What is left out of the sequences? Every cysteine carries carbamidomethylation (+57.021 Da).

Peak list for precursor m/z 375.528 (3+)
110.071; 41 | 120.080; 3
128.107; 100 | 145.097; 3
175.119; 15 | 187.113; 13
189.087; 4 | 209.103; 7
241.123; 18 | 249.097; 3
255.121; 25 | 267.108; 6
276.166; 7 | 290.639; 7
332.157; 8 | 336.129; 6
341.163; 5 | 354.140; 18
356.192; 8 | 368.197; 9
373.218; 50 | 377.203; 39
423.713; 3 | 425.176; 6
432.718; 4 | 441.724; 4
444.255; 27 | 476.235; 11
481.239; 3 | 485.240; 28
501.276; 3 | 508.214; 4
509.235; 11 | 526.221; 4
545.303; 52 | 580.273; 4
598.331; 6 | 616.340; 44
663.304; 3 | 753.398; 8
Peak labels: y1 +R (175.119) | y2 +T (276.166) | y3 +P (373.218) | y3^2 (187.113) | y4 +A (444.255) | y5 +T (545.303) | y6 +A (616.340) | y7 +H (753.398) | y7^2 (377.203) | y8^2 +E (441.724) | y9^2 +S (485.240) | b4 (509.235) | b4^2 (255.121) | b5 +A (580.273) | b5^2 (290.639) | b6^2 +T (341.163) | y3-NH3 (356.192) | y6-H2O (598.331) | y7-H2O^2 (368.197) | y8-H2O^2 (432.718) | y9-H2O^2 (476.235) | b6-H2O (663.304) | b6-H2O^2 (332.157) | a1 (128.107) | a4 (481.239) | int HA (209.103) | int EH-H2O (249.097) | int EH (267.108) | int SEH-H2O (336.129) | int SEH (354.140) | int SEHA (425.176) | imm H (110.071)
Top hit: (ac)-LSEHATAPTR
Confidence: 0.99
Share of listed intensity explained: 93%
Bonds covered: 9 of 9
Protein: Deoxyuridine 5'-triphosphate nucleotidohydrolase, mitochondrial (DUT, P33316)
Organism: Homo sapiens
Precursor neutral mass: 1123.562 Da
Residues the ladder does not order: none

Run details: This one is from Homo sapiens. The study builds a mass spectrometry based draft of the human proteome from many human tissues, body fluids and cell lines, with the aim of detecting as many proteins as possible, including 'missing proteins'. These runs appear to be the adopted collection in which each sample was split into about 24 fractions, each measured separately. Proteolysis was carried out with trypsin. The fragments were produced by HCD.